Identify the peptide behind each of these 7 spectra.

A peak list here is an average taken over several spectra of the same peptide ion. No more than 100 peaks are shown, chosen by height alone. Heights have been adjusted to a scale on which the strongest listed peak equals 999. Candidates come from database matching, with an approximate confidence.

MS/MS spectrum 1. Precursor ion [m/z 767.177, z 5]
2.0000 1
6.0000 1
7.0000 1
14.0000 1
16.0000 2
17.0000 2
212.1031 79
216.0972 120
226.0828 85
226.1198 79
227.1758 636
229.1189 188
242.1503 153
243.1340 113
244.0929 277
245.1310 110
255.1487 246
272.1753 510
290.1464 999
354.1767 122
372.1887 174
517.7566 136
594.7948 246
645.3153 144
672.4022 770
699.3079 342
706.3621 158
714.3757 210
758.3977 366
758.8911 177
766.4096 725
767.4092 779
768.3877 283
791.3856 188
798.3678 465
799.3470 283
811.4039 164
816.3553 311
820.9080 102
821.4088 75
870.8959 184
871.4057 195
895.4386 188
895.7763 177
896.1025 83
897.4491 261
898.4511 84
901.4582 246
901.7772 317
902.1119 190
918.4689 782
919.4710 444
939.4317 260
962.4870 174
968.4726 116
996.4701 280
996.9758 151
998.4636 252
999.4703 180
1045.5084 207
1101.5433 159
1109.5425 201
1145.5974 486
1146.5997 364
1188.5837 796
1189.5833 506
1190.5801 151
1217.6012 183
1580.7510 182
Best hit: WLNEGDTISIGN[Deamidated]VTLQVLHC[Carbamidomethyl]PGHTPGHVVFFDDR (prob. 85%)
Peak identities:
m/z 216.10: internal-NE-CO
m/z 226.08: internal-NE-H2O
m/z 242.15: internal-LQ
m/z 244.09: internal-NE
m/z 272.18: a2
m/z 290.15: y2
m/z 517.76: y8^2+
m/z 594.79: y10^2+
m/z 645.32: y11^2+
m/z 699.31: y5
m/z 811.40: y21^3+
m/z 816.36: b7
m/z 870.90: y15^2+
m/z 871.41: y15^2+ isotope
m/z 897.45: y7
m/z 898.45: y7 isotope
m/z 901.78: y24^3+
m/z 902.11: y24^3+ isotope
m/z 939.43: y16^2+
m/z 968.47: y26^3+
m/z 998.46: b9-H2O
m/z 999.47: b9-H2O isotope
m/z 1045.51: y18^2+
m/z 1109.54: y19^2+
m/z 1188.58: y10
m/z 1189.58: y10 isotope
m/z 1190.58: y10 2nd isotope
m/z 1580.75: y14

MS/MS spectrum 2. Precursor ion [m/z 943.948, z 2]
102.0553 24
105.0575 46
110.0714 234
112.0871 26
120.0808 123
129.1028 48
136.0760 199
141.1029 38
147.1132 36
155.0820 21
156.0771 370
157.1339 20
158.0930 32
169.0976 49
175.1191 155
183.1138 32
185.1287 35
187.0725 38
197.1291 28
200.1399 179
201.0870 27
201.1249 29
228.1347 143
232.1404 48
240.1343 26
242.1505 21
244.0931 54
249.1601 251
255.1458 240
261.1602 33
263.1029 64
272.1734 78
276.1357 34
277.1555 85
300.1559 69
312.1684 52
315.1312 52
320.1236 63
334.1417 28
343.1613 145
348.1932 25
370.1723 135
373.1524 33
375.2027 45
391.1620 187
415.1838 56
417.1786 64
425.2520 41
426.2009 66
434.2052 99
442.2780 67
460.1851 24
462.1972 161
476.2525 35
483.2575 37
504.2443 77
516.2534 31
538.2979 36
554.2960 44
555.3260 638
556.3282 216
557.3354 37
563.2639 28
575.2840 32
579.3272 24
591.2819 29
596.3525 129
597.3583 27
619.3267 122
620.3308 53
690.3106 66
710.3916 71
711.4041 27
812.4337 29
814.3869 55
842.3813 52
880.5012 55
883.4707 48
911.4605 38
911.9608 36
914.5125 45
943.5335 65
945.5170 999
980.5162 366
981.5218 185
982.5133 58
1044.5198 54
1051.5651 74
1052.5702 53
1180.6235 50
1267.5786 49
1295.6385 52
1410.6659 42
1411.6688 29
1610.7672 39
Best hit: YIAEDN[Deamidated]EGNAVNPNLPR (prob. 99%)
Peak identities:
m/z 102.06: immonium E
m/z 112.09: immonium R-NH3
m/z 136.08: immonium Y
m/z 158.09: y1-NH3
m/z 175.12: y1
m/z 249.16: a2
m/z 255.15: y2-NH3
m/z 272.17: y2
m/z 277.16: b2
m/z 348.19: b3
m/z 579.33: y5-NH3
m/z 596.35: y5
m/z 597.36: y5 isotope
m/z 710.39: y6
m/z 711.40: y6 isotope
m/z 880.50: y8
m/z 1051.57: y10
m/z 1052.57: y10 isotope
m/z 1180.62: y11
m/z 1295.64: y12
m/z 1410.67: y13
m/z 1411.67: y13 isotope
m/z 1610.77: y15

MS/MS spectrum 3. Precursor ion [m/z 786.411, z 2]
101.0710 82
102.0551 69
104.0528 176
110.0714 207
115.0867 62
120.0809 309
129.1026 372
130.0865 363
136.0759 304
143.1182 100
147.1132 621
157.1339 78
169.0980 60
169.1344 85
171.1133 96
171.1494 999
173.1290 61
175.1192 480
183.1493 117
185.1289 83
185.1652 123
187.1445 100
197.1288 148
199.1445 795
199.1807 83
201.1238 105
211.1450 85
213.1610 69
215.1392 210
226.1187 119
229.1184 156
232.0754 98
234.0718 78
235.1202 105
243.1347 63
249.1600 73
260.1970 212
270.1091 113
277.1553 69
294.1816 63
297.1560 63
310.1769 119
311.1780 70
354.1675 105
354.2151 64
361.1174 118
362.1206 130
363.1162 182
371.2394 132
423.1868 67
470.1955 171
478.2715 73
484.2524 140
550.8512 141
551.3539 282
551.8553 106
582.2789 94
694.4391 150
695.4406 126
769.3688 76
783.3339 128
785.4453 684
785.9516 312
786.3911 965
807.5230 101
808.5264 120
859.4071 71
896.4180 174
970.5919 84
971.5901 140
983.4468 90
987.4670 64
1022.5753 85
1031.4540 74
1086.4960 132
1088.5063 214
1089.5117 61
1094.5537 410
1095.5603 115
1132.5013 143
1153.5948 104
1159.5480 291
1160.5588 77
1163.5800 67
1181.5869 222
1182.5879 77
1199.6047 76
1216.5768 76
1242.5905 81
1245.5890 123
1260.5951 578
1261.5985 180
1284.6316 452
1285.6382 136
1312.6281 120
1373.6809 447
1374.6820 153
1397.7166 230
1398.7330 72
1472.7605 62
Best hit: VVITATQMLDSMIK plus a sodium ion in place of a proton (+21.982 Da), site not determined (prob. 99%)
Peak identities:
m/z 101.07: immonium Q
m/z 104.05: immonium M
m/z 129.10: y1-H2O
m/z 130.09: y1-NH3
m/z 147.11: y1
m/z 171.15: a2
m/z 199.14: b2
m/z 260.20: y2
m/z 478.27: y4
m/z 859.41: y7
m/z 987.47: y8
m/z 1088.51: y9
m/z 1089.51: y9 isotope
m/z 1094.55: b10
m/z 1095.56: b10 isotope
m/z 1153.59: a11
m/z 1159.55: y10
m/z 1160.56: y10 isotope
m/z 1163.58: b11-H2O
m/z 1181.59: b11
m/z 1182.59: b11 isotope
m/z 1242.59: y11-H2O
m/z 1260.60: y11
m/z 1261.60: y11 isotope
m/z 1284.63: a12
m/z 1285.64: a12 isotope
m/z 1312.63: b12
m/z 1373.68: y12
m/z 1374.68: y12 isotope
m/z 1472.76: y13

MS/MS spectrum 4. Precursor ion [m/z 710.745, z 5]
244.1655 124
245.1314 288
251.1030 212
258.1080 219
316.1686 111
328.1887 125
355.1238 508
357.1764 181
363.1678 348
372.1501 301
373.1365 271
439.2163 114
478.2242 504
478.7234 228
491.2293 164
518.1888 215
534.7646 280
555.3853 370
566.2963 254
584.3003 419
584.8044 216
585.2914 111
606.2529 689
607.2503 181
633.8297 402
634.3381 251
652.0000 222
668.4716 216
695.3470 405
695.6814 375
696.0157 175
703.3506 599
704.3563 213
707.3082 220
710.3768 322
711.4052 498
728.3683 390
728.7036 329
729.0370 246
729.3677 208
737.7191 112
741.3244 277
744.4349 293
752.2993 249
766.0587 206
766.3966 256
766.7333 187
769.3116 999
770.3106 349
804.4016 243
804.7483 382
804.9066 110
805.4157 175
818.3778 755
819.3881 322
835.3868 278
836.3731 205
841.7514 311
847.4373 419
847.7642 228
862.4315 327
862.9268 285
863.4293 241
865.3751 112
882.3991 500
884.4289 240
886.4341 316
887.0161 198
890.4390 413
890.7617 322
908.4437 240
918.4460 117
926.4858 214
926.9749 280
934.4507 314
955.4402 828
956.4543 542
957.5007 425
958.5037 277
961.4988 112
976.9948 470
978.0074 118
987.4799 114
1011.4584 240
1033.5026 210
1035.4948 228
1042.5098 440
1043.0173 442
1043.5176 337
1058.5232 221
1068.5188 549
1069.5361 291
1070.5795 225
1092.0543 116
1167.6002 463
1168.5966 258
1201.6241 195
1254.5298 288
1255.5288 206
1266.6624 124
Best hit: YAQGADYLEQDLVMTKDDNLVVLHDHYLDR (prob. 99%)
Peak identities:
m/z 258.11: internal-EQ
m/z 328.19: internal-DLV
m/z 355.12: internal-EQD-H2O
m/z 357.18: internal-QDL
m/z 363.17: b3
m/z 372.15: internal-QGAD
m/z 373.14: internal-EQD
m/z 478.22: y7^2+
m/z 478.72: y7^2+ isotope
m/z 491.23: b5
m/z 534.76: y8^2+
m/z 566.30: y4
m/z 584.30: y9^2+
m/z 584.80: y9^2+ isotope
m/z 606.25: b6
m/z 607.25: b6 isotope
m/z 633.83: y10^2+
m/z 634.34: y10^2+ isotope
m/z 695.35: y17^3+
m/z 695.68: y17^3+ isotope
m/z 696.02: y17^3+ 2nd isotope
m/z 703.35: y5
m/z 704.36: y5 isotope
m/z 728.37: y18^3+
m/z 728.70: y18^3+ isotope
m/z 729.04: y18^3+ 2nd isotope
m/z 729.37: y18^3+ 3rd isotope
m/z 741.32: a7
m/z 752.30: b7-NH3
m/z 766.06: y19^3+
m/z 766.40: y19^3+ isotope
m/z 766.73: y19^3+ 2nd isotope
m/z 769.31: b7
m/z 770.31: b7 isotope
m/z 804.40: y20^3+
m/z 804.75: y20^3+ isotope
m/z 818.38: y6
m/z 819.39: y6 isotope
m/z 862.43: y14^2+
m/z 862.93: y14^2+ isotope
m/z 863.43: y14^2+ 2nd isotope
m/z 865.38: b8-NH3
m/z 882.40: b8
m/z 926.49: y15^2+
m/z 926.97: y15^2+ isotope
m/z 955.44: y7
m/z 956.45: y7 isotope
m/z 976.99: y16^2+
m/z 1011.46: b9
m/z 1033.50: y17-H2O^2+
m/z 1042.51: y17^2+
m/z 1043.02: y17^2+ isotope
m/z 1043.52: y17^2+ 2nd isotope
m/z 1068.52: y8
m/z 1069.54: y8 isotope
m/z 1167.60: y9
m/z 1168.60: y9 isotope
m/z 1254.53: b11
m/z 1255.53: b11 isotope
m/z 1266.66: y10

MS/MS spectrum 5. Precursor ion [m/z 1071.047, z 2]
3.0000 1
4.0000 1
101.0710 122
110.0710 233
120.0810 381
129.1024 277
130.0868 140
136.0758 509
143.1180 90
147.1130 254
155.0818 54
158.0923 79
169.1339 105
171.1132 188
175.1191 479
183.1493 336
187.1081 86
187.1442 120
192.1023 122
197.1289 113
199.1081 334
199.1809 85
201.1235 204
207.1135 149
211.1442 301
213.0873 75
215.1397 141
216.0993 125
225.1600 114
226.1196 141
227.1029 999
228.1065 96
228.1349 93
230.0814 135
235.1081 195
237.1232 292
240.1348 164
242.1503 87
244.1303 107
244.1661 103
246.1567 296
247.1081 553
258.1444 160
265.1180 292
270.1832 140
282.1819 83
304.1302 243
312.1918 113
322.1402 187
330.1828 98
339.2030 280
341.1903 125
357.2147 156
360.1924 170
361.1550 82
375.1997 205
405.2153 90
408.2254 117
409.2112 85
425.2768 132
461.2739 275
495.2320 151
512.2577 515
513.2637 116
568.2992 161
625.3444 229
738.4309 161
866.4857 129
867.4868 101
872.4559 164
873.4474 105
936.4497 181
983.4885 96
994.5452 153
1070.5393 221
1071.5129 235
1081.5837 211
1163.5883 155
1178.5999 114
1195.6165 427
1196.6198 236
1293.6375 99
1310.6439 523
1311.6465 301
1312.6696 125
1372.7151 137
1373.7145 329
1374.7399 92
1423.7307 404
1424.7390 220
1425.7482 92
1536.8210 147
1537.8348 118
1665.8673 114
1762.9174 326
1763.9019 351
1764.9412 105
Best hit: YTLPELLDN[Deamidated]SQQLIHEAR (prob. 99%)
Peak identities:
m/z 101.07: immonium Q
m/z 110.07: immonium H
m/z 136.08: immonium Y
m/z 158.09: y1-NH3
m/z 175.12: y1
m/z 237.12: a2
m/z 246.16: y2
m/z 247.11: b2-H2O
m/z 265.12: b2
m/z 312.19: internal-TLP
m/z 360.19: b3-H2O
m/z 375.20: y3
m/z 495.23: y4-NH3
m/z 512.26: y4
m/z 513.26: y4 isotope
m/z 568.30: internal-PELLD
m/z 625.34: y5
m/z 738.43: y6
m/z 866.49: y7
m/z 867.49: y7 isotope
m/z 873.45: y15-H2O^2+
m/z 994.55: y8
m/z 1081.58: y9
m/z 1178.60: y10-H2O

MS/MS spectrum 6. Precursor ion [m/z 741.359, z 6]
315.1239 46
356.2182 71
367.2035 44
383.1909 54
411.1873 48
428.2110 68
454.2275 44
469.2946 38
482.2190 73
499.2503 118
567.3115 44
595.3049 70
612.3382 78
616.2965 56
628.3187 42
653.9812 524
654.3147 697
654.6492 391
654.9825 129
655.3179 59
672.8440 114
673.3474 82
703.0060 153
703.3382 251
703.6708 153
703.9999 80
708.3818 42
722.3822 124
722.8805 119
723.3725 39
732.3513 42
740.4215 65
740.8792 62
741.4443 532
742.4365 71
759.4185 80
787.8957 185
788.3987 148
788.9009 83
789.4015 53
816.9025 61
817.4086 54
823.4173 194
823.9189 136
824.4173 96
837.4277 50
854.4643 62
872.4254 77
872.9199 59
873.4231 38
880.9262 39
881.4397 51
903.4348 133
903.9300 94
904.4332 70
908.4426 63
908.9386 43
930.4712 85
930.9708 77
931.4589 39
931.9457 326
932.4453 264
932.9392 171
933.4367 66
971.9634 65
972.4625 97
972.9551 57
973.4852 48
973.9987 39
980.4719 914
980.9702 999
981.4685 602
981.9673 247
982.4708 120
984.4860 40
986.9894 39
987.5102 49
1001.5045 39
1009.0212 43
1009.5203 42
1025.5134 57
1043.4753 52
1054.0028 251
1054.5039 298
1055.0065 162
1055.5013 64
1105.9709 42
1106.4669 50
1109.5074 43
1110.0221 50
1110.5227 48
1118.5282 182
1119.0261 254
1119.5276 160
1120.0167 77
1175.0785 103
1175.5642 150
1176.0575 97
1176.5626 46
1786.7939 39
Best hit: WQVSHGPFESYDHLGETNWSLLVQAVNHWHEPTAALMR (prob. 90%)
Peak identities:
m/z 759.42: y7
m/z 816.90: y14^2+
m/z 817.41: y14^2+ isotope
m/z 872.43: y15-NH3^2+
m/z 872.92: y15-NH3^2+ isotope
m/z 873.42: y15-NH3^2+ 2nd isotope
m/z 880.93: y15^2+
m/z 881.44: y15^2+ isotope
m/z 930.47: y16^2+
m/z 930.97: y16^2+ isotope
m/z 931.46: y16^2+ 2nd isotope
m/z 986.99: y17^2+
m/z 1025.51: y9

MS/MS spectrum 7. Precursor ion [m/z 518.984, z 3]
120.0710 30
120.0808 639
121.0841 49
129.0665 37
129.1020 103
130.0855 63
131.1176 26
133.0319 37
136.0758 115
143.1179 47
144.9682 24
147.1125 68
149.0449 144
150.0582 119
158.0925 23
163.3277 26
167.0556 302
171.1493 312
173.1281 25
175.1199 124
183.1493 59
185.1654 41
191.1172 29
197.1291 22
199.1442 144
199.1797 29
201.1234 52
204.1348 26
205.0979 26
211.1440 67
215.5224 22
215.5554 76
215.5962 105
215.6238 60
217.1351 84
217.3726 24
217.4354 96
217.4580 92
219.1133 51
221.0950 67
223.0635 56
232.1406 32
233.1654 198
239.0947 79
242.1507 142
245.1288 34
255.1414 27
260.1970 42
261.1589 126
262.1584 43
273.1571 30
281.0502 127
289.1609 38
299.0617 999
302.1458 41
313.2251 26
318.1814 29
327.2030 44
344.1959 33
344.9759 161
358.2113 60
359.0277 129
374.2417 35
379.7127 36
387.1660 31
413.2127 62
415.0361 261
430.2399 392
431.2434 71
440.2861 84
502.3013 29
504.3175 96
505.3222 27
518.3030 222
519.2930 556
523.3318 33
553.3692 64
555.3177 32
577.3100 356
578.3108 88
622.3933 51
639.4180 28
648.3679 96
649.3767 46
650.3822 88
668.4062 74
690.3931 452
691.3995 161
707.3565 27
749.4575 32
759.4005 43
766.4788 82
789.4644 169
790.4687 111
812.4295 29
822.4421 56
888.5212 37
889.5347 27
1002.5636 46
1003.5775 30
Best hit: VVAGLLNVVIFPTGR (prob. 99%)
Peak identities:
m/z 120.08: immonium F
m/z 121.08: immonium F isotope
m/z 158.09: y1-NH3
m/z 171.15: a2
m/z 175.12: y1
m/z 199.14: b2
m/z 215.62: y4^2+
m/z 232.14: y2
m/z 242.15: internal-AGL
m/z 289.16: y5^2+
m/z 327.20: b4
m/z 358.21: internal-IFP
m/z 413.21: y4-NH3
m/z 430.24: y4
m/z 431.24: y4 isotope
m/z 440.29: b5
m/z 553.37: b6
m/z 577.31: y5
m/z 578.31: y5 isotope
m/z 650.38: b7-NH3
m/z 690.39: y6
m/z 691.40: y6 isotope
m/z 749.46: b8-NH3
m/z 766.48: b8
m/z 789.46: y7
m/z 790.47: y7 isotope
m/z 888.52: y8
m/z 889.53: y8 isotope
m/z 1002.56: y9
m/z 1003.58: y9 isotope

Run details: The sample derives from Escherichia coli. Fragmented using HCD.